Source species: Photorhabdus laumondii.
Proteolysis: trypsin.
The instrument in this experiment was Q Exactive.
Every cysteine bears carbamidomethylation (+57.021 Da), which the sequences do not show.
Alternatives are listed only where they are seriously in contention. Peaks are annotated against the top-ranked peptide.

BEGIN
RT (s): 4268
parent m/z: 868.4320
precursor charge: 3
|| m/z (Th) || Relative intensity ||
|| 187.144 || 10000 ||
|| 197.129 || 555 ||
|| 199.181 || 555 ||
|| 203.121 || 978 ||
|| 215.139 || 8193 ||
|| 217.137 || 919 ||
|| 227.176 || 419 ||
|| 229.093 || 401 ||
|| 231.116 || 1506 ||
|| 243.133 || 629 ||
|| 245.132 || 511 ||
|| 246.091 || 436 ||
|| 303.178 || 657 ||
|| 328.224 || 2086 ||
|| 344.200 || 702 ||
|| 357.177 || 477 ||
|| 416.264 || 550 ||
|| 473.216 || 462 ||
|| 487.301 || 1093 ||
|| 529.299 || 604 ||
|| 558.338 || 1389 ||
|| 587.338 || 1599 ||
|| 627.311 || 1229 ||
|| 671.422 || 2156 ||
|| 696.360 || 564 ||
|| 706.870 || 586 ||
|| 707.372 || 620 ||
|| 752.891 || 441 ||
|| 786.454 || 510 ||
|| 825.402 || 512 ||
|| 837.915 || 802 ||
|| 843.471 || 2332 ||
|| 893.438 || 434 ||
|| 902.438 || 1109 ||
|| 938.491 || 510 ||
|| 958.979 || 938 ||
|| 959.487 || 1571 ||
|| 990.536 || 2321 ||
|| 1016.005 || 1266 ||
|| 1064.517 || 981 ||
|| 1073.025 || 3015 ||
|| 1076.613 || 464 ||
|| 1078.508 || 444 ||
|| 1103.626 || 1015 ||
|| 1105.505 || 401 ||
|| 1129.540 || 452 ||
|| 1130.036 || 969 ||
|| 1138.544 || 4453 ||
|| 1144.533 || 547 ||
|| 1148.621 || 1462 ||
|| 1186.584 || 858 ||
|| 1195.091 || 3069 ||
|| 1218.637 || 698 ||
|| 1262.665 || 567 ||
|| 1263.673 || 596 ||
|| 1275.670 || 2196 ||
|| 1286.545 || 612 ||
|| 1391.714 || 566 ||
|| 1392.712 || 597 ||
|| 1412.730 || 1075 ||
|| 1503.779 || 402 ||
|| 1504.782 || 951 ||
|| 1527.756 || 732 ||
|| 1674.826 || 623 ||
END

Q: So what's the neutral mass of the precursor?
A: It comes to 2602.274 Da, via (m/z − 1.00728) × 3.

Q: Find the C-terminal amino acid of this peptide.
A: Arginine, R.

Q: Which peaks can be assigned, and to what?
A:
y2: 303.178
y3: 416.264
y4: 487.301
y5: 558.338
y6: 671.422
y7: 786.454
y8: 843.471
y9: 990.536
y10: 1103.626
y12: 1275.670
y13: 1412.730
y13^2: 706.870
y14: 1527.756
y15: 1674.826
y15^2: 837.915
y16^2: 902.438
y17^2: 958.979
y18^2: 1016.005
y19^2: 1073.025
y20^2: 1138.544
y21^2: 1195.091
b2: 215.139
b3: 328.224
y16-H2O^2: 893.438
y19-NH3^2: 1064.517
y20-H2O^2: 1129.540
y20-NH3^2: 1130.036
b2-H2O: 197.129
a2: 187.144
int(LI-CO): 199.181
int(IM-CO): 217.137
int(LI): 227.176
int(NN): 229.093
int(LE): 243.133
int(IM): 245.132
int(MN): 246.091
int(NLE): 357.177
int(IMNN): 473.216
y13^2 iso1: 707.372
y17^2 iso1: 959.487

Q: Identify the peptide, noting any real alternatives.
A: TLIMNNLEFDHGDIFGDLAAIQR - fairly high

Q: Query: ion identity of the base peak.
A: m/z 187.144, ion a2, the first 2 residues (TL), charge 1+, minus CO.

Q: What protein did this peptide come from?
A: UDP-N-acetylmuramate--L-alanyl-gamma-D-glutamyl-meso-2,6-diaminoheptandioate ligase (mpl, A0A6L9JSV4), residues 180 to 202.

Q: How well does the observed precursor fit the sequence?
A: Theoretical m/z = 868.4356, thus error = -4.1 ppm.

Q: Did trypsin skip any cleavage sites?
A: No missed cleavages.